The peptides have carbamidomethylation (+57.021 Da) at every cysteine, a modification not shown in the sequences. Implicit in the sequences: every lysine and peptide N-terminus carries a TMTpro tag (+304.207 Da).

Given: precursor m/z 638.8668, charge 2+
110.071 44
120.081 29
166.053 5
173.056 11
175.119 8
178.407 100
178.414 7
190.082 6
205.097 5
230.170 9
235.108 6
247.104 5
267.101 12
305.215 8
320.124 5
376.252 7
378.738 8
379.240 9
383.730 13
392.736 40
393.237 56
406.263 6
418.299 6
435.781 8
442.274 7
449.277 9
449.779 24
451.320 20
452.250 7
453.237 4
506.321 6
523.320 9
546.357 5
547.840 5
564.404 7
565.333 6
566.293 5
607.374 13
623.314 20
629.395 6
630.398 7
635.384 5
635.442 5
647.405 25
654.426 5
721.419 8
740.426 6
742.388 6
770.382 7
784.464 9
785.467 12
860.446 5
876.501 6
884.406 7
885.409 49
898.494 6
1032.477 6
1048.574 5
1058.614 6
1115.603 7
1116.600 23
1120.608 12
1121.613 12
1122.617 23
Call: AGLTHIITM[Oxidation]
Conf.: 50%
Other candidates: AGLTHLITM[Oxidation], 50%
The I/L forms fit the peaks equally well.
Interpreted peaks for the leading candidate: 166.05 = y1 +M[Oxidation], 267.10 = y2 +T, 376.25 = b1 +A, 546.36 = b3 +GL, 647.41 = b4 +T, 784.46 = b5 +H, 392.74 = b5^2, 449.28 = b6^2 +I, 629.40 = b4-H2O, 383.73 = b5-H2O^2, 110.07 = immonium H, 305.22 = cleaved tag

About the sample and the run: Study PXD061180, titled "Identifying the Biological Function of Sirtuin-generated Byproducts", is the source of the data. The biological material was derived from Homo sapiens. Experimental condition: strain: HCT116; material: cell lysate; extract: soluble fraction after 48-58 °C heat gradient; multiplexed treatments: water control, O-acetyl-ADP-ribose, ADP-ribose, nicotinamide, NAD, AMP (1 mM each). Cleavage enzyme: trypsin. Instrument and fragmentation method: Orbitrap Fusion Lumos, HCD.